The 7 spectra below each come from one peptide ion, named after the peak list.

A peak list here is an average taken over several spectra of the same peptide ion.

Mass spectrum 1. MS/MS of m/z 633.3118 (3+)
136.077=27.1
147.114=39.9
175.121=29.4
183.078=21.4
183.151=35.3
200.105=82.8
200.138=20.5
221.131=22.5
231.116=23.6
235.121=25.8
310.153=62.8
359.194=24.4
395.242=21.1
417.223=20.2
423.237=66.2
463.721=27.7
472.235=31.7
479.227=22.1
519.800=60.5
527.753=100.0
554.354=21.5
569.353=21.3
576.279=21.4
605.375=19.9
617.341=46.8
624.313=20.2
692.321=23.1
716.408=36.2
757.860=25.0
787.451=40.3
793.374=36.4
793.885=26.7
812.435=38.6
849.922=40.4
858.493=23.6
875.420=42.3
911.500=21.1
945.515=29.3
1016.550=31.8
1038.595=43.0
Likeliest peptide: AQIAHFFEHYKDLEK + a sodium ion in place of a proton (+21.982 Da) (site open), 90%
Taxon: Escherichia coli
Peak labels:
136.077=27.1 [Imm-Y]
147.114=39.9 [y1]
175.121=29.4 [?]
183.078=21.4 [b2-NH3]
183.151=35.3 [?]
200.105=82.8 [b2]
200.138=20.5 [?]
221.131=22.5 [?]
231.116=23.6 [?]
235.121=25.8 [?]
310.153=62.8 [?]
359.194=24.4 [?]
395.242=21.1 [?]
417.223=20.2 [?]
423.237=66.2 [?]
463.721=27.7 [?]
472.235=31.7 [?]
479.227=22.1 [?]
519.800=60.5 [?]
527.753=100.0 [?]
554.354=21.5 [?]
569.353=21.3 [?]
576.279=21.4 [?]
605.375=19.9 [?]
617.341=46.8 [?]
624.313=20.2 [?]
692.321=23.1 [?]
716.408=36.2 [?]
757.860=25.0 [y11²⁺]
787.451=40.3 [?]
793.374=36.4 [y12²⁺]
793.885=26.7 [y12²⁺ M+1]
812.435=38.6 [?]
849.922=40.4 [y13²⁺]
858.493=23.6 [?]
875.420=42.3 [?]
911.500=21.1 [?]
945.515=29.3 [?]
1016.550=31.8 [?]
1038.595=43.0 [?]

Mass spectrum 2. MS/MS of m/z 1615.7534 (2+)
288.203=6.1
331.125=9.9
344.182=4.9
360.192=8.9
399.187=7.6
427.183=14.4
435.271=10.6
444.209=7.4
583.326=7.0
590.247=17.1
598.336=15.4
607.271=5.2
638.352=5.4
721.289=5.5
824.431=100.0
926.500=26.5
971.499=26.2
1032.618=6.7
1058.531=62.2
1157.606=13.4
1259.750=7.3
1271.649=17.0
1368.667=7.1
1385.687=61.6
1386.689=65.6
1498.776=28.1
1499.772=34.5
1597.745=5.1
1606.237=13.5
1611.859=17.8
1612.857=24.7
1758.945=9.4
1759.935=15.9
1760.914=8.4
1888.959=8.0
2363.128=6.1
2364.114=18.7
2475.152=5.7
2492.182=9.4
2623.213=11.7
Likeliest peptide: QSDLYMQCLASCEFLINNVSFPEYFIR, 99%
Molecular formula: C146H216N34O43S3
Intensity explained: 75%
Peak labels:
288.203=6.1 [y2]
331.125=9.9 [b3]
344.182=4.9 [?]
360.192=8.9 [?]
399.187=7.6 [?]
427.183=14.4 [b4-NH3]
435.271=10.6 [y3]
444.209=7.4 [b4]
583.326=7.0 [?]
590.247=17.1 [b5-NH3]
598.336=15.4 [y4]
607.271=5.2 [b5]
638.352=5.4 [?]
721.289=5.5 [b6-NH3]
824.431=100.0 [y6]
926.500=26.5 [?]
971.499=26.2 [y7]
1032.618=6.7 [?]
1058.531=62.2 [y8]
1157.606=13.4 [y9]
1259.750=7.3 [?]
1271.649=17.0 [y10]
1368.667=7.1 [y11-NH3]
1385.687=61.6 [y11]
1386.689=65.6 [y11 M+1]
1498.776=28.1 [y12]
1499.772=34.5 [y12 M+1]
1597.745=5.1 [?]
1606.237=13.5 [?]
1611.859=17.8 [y13]
1612.857=24.7 [y13 M+1]
1758.945=9.4 [?]
1759.935=15.9 [?]
1760.914=8.4 [?]
1888.959=8.0 [?]
2363.128=6.1 [?]
2364.114=18.7 [?]
2475.152=5.7 [?]
2492.182=9.4 [?]
2623.213=11.7 [?]

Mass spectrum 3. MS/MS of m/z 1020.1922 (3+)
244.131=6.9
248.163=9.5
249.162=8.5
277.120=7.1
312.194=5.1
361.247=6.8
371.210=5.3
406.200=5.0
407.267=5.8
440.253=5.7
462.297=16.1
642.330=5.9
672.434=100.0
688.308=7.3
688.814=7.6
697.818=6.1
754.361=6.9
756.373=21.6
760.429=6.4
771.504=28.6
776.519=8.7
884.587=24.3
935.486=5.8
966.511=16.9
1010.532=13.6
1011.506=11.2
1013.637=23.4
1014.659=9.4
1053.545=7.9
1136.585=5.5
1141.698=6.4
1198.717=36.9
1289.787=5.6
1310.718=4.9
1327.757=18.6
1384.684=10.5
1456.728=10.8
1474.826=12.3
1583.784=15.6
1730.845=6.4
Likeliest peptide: YIEVHNPLSTTEAQF[+0.9840]EGQEIVPITLTK, 99%
Molecular formula: C138H216N32O46
Intensity explained: 72%
Taxon: Escherichia coli
Peak labels:
244.131=6.9 [?]
248.163=9.5 [y2]
249.162=8.5 [a2]
277.120=7.1 [internal-QF[+0.9840]]
312.194=5.1 [internal-PIT]
361.247=6.8 [y3]
371.210=5.3 [?]
406.200=5.0 [b3]
407.267=5.8 [?]
440.253=5.7 [?]
462.297=16.1 [y4]
642.330=5.9 [b5]
672.434=100.0 [y6]
688.308=7.3 [?]
688.814=7.6 [?]
697.818=6.1 [?]
754.361=6.9 [?]
756.373=21.6 [b6]
760.429=6.4 [?]
771.504=28.6 [y7]
776.519=8.7 [?]
884.587=24.3 [y8]
935.486=5.8 [?]
966.511=16.9 [b8]
1010.532=13.6 [?]
1011.506=11.2 [?]
1013.637=23.4 [y9]
1014.659=9.4 [?]
1053.545=7.9 [b9]
1136.585=5.5 [b10-H2O]
1141.698=6.4 [y10]
1198.717=36.9 [y11]
1289.787=5.6 [?]
1310.718=4.9 [?]
1327.757=18.6 [y12]
1384.684=10.5 [b12]
1456.728=10.8 [?]
1474.826=12.3 [?]
1583.784=15.6 [b14]
1730.845=6.4 [?]

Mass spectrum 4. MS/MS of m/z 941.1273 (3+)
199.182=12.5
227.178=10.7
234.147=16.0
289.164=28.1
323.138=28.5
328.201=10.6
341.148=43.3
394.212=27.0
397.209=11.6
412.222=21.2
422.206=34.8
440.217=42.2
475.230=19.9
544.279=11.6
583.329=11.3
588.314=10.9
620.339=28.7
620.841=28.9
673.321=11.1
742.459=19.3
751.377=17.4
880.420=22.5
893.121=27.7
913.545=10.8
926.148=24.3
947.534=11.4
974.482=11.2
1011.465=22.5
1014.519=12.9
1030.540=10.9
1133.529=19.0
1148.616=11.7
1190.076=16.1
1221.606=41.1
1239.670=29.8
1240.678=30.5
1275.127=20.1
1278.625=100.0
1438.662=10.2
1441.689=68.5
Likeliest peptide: VK[+45.9877]GLIEEMASAYEDPKEVIEFYSK, 90%
Molecular formula: C127H197N27O41S2
Intensity explained: 19%
Taxon: Escherichia coli
Peak labels:
199.182=12.5 [?]
227.178=10.7 [?]
234.147=16.0 [y2]
289.164=28.1 [?]
323.138=28.5 [?]
328.201=10.6 [?]
341.148=43.3 [?]
394.212=27.0 [?]
397.209=11.6 [y3]
412.222=21.2 [?]
422.206=34.8 [?]
440.217=42.2 [?]
475.230=19.9 [?]
544.279=11.6 [y4]
583.329=11.3 [?]
588.314=10.9 [?]
620.339=28.7 [y10²⁺]
620.841=28.9 [y10²⁺ M+1]
673.321=11.1 [y5]
742.459=19.3 [?]
751.377=17.4 [?]
880.420=22.5 [?]
893.121=27.7 [?]
913.545=10.8 [?]
926.148=24.3 [?]
947.534=11.4 [?]
974.482=11.2 [?]
1011.465=22.5 [?]
1014.519=12.9 [y8]
1030.540=10.9 [?]
1133.529=19.0 [?]
1148.616=11.7 [?]
1190.076=16.1 [?]
1221.606=41.1 [?]
1239.670=29.8 [y10]
1240.678=30.5 [y10 M+1]
1275.127=20.1 [?]
1278.625=100.0 [?]
1438.662=10.2 [?]
1441.689=68.5 [?]

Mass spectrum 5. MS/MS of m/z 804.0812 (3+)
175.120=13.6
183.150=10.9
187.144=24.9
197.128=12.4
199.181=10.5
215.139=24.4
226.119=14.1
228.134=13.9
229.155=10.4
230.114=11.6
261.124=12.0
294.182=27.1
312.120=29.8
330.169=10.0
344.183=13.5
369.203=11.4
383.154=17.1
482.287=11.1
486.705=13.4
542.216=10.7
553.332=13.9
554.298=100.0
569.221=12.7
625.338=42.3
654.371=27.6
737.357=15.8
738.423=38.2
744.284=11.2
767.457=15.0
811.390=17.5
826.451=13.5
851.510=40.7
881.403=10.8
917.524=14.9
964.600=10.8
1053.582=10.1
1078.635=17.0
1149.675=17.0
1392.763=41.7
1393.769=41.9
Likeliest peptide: ITDAY[+44.9851]AENPQIANLLLAPYFK, 99%
Molecular formula: C111H168N26O34
Intensity explained: 50%
Taxon: Escherichia coli
Peak labels:
175.120=13.6 [?]
183.150=10.9 [?]
187.144=24.9 [a2]
197.128=12.4 [b2-H2O]
199.181=10.5 [?]
215.139=24.4 [b2]
226.119=14.1 [internal-PQ]
228.134=13.9 [internal-NL]
229.155=10.4 [?]
230.114=11.6 [?]
261.124=12.0 [internal-PY]
294.182=27.1 [y2]
312.120=29.8 [?]
330.169=10.0 [b3]
344.183=13.5 [?]
369.203=11.4 [?]
383.154=17.1 [?]
482.287=11.1 [?]
486.705=13.4 [?]
542.216=10.7 [?]
553.332=13.9 [?]
554.298=100.0 [y4]
569.221=12.7 [?]
625.338=42.3 [y5]
654.371=27.6 [?]
737.357=15.8 [?]
738.423=38.2 [y6]
744.284=11.2 [?]
767.457=15.0 [?]
811.390=17.5 [?]
826.451=13.5 [?]
851.510=40.7 [y7]
881.403=10.8 [?]
917.524=14.9 [?]
964.600=10.8 [y8]
1053.582=10.1 [?]
1078.635=17.0 [y9]
1149.675=17.0 [y10]
1392.763=41.7 [?]
1393.769=41.9 [?]

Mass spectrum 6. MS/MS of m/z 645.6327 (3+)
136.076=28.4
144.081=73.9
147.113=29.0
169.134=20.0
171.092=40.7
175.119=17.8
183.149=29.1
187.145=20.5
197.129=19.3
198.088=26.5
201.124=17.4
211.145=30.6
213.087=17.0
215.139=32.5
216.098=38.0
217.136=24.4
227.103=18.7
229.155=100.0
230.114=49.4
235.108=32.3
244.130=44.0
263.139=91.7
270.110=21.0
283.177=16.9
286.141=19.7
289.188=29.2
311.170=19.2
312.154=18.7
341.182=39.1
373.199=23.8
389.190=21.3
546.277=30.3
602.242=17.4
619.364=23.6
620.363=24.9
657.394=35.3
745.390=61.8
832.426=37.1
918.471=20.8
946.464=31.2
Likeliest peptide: ATID[+43.9898]GLENMNSPEMVAAK, 90%
Molecular formula: C79H131N21O31S2
Intensity explained: 18%
Taxon: Escherichia coli
Peak labels:
136.076=28.4 [?]
144.081=73.9 [?]
147.113=29.0 [y1]
169.134=20.0 [?]
171.092=40.7 [?]
175.119=17.8 [?]
183.149=29.1 [?]
187.145=20.5 [?]
197.129=19.3 [?]
198.088=26.5 [?]
201.124=17.4 [y2-NH3]
211.145=30.6 [?]
213.087=17.0 [?]
215.139=32.5 [?]
216.098=38.0 [?]
217.136=24.4 [?]
227.103=18.7 [?]
229.155=100.0 [?]
230.114=49.4 [?]
235.108=32.3 [?]
244.130=44.0 [?]
263.139=91.7 [?]
270.110=21.0 [?]
283.177=16.9 [?]
286.141=19.7 [?]
289.188=29.2 [y3]
311.170=19.2 [?]
312.154=18.7 [?]
341.182=39.1 [?]
373.199=23.8 [y7²⁺]
389.190=21.3 [?]
546.277=30.3 [?]
602.242=17.4 [?]
619.364=23.6 [?]
620.363=24.9 [?]
657.394=35.3 [?]
745.390=61.8 [y7]
832.426=37.1 [y8]
918.471=20.8 [?]
946.464=31.2 [y9]

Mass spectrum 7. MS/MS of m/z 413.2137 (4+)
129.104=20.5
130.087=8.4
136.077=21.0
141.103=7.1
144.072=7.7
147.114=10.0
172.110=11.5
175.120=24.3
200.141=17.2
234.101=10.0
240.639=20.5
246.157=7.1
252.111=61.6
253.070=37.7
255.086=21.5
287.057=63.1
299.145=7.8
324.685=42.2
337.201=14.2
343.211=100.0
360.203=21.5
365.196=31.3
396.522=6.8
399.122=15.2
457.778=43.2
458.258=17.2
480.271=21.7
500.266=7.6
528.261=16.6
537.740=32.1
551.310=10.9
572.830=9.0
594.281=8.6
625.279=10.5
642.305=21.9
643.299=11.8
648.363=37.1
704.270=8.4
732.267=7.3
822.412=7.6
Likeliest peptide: GGHIYNIC[+57.0215]ALAHPAR, 99%
Molecular formula: C72H112N24O19S
Intensity explained: 47%
Peak labels:
129.104=20.5 [?]
130.087=8.4 [?]
136.077=21.0 [Imm-Y]
141.103=7.1 [?]
144.072=7.7 [?]
147.114=10.0 [?]
172.110=11.5 [y3²⁺]
175.120=24.3 [y1]
200.141=17.2 [?]
234.101=10.0 [b3-H2O]
240.639=20.5 [y4²⁺]
246.157=7.1 [y2]
252.111=61.6 [b3]
253.070=37.7 [?]
255.086=21.5 [?]
287.057=63.1 [?]
299.145=7.8 [?]
324.685=42.2 [?]
337.201=14.2 [a4]
343.211=100.0 [y3]
360.203=21.5 [?]
365.196=31.3 [b4]
396.522=6.8 [?]
399.122=15.2 [?]
457.778=43.2 [?]
458.258=17.2 [?]
480.271=21.7 [y4]
500.266=7.6 [a5]
528.261=16.6 [b5]
537.740=32.1 [?]
551.310=10.9 [y5]
572.830=9.0 [?]
594.281=8.6 [?]
625.279=10.5 [b6-NH3]
642.305=21.9 [b6]
643.299=11.8 [b6 M+1]
648.363=37.1 [?]
704.270=8.4 [?]
732.267=7.3 [?]
822.412=7.6 [?]

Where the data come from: Species: Escherichia coli. Fragmentation used: HCD.